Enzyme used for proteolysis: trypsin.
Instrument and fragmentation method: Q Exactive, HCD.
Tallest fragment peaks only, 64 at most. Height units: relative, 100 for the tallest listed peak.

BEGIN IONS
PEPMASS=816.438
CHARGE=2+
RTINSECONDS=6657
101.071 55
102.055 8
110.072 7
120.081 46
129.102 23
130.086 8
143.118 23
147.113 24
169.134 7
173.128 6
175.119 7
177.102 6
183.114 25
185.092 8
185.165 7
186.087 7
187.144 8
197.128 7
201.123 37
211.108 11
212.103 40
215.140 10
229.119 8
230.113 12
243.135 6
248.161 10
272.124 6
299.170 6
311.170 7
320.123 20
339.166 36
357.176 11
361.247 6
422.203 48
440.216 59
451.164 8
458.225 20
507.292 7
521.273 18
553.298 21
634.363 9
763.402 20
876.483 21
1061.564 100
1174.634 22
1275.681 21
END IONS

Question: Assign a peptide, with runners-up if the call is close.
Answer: EVQTIGQIELC(+57.02)LTK
How sure: confident, 99%

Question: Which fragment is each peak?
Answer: 101.071 = Q immonium, 102.055 = a1, 129.102 = y1-H2O, 130.086 = y1-NH3, 147.113 = y1, 186.087 = GQ internal, 187.144 = TI-CO internal, 197.128 = TI-H2O internal, 201.123 = a2, 211.108 = b2-H2O, 212.103 = QT-H2O internal, 215.140 = TI internal, 229.119 = b2, 230.113 = QT internal, 243.135 = IE internal, 248.161 = y2, 299.170 = IGQ internal, 339.166 = b3-H2O, 357.176 = b3, 361.247 = y3, 440.216 = b4-H2O, 458.225 = b4, 521.273 = y4, 553.298 = b5-H2O, 634.363 = y5, 763.402 = y6, 876.483 = y7, 1061.564 = y9, 1174.634 = y10, 1275.681 = y11

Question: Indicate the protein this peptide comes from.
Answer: Ribonuclease T2 (RNASET2, O00584), residues 192 to 205.

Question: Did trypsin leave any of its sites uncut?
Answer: There are none.